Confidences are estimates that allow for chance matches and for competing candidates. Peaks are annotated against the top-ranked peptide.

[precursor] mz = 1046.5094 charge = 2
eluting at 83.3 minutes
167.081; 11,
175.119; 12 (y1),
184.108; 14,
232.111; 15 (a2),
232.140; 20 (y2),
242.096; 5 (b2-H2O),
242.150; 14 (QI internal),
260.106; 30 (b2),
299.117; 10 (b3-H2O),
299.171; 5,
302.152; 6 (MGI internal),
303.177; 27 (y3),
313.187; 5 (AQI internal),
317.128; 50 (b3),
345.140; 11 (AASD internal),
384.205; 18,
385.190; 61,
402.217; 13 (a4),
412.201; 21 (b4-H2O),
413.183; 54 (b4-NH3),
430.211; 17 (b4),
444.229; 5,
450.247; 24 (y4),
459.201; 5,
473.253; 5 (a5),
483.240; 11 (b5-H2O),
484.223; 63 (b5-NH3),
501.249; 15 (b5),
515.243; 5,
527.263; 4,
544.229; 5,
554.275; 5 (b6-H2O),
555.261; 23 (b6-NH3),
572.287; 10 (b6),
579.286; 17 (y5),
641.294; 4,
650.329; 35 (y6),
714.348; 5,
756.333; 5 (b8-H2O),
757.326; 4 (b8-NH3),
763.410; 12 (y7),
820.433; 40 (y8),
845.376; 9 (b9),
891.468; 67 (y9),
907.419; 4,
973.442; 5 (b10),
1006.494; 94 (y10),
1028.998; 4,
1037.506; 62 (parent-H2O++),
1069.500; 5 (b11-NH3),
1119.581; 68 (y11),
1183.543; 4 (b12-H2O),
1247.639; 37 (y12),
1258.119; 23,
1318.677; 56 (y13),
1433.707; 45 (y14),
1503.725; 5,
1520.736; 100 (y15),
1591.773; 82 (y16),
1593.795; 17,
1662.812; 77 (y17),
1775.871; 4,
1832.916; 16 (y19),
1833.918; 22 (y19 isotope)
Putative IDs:
1) QMGIAASDAQIDAGLAEFAGR (confident, 99%)
Molecular formula: C88H142N26O31S
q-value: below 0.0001
From protein: Parvulin-like PPIase (Pden_0899, A1B0G6)
Taxon: Paracoccus denitrificans

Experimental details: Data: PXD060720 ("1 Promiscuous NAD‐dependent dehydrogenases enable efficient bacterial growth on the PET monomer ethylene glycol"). Source species: Paracoccus denitrificans SD1. Conditions of this sample: material: cells. The sample was digested using trypsin. Measured on Orbitrap Exploris 480 (HCD).